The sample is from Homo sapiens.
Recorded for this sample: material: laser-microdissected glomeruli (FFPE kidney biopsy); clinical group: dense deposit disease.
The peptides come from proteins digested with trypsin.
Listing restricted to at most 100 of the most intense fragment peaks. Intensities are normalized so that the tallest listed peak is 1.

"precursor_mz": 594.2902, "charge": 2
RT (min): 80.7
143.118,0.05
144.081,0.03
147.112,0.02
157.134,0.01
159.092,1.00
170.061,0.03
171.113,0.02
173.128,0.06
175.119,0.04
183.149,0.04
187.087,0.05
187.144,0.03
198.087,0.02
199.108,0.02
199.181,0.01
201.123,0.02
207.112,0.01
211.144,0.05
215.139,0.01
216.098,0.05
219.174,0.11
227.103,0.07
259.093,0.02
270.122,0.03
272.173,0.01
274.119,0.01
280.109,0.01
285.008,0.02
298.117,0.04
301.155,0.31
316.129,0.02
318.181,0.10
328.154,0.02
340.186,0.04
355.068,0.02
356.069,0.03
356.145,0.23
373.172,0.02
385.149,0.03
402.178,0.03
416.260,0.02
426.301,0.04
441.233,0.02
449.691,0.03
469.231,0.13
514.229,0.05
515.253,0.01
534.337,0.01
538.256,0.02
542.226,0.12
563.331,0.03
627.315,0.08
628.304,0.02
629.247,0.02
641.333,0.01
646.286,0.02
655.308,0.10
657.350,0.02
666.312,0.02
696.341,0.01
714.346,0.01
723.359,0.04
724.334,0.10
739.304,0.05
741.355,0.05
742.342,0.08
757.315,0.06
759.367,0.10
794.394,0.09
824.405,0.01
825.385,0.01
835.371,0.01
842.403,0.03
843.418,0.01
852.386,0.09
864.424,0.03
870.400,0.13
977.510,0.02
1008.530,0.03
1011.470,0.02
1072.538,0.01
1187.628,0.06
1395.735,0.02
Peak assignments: 159.09: imm. W, 356.15: internal PEE, 870.40: b_7, 469.23: b_4, 542.23: internal PEEW, 724.33: b_6-H2O, 655.31: b_5, 318.18: y_2, 852.39: b_7-H2O, 742.34: b_6, 627.32: a_5, 227.10: internal PE, 757.32: internal PEEWSQ, 211.14: b_2, 216.10: internal SQ, 183.15: a_2, 340.19: b_3, 298.12: internal EW-H2O, 842.40: a_7, 402.18: internal WSQ, 259.09: internal EE, 199.11: internal PE-CO, 316.13: internal EW, 441.23: a_4, 198.09: internal SQ-H2O, 714.35: a_6, 274.12: internal WS
Leading candidate: LPEEWSQWL [98%]
Monoisotopic mass: 1186.5659 Da
Error: -0.0 ppm
Species: Homo sapiens
Precursor neutral mass: 1186.566 Da
Peptide ends: one end was not made by the enzyme
Stretches of unproven order: L1-P2, W8-L9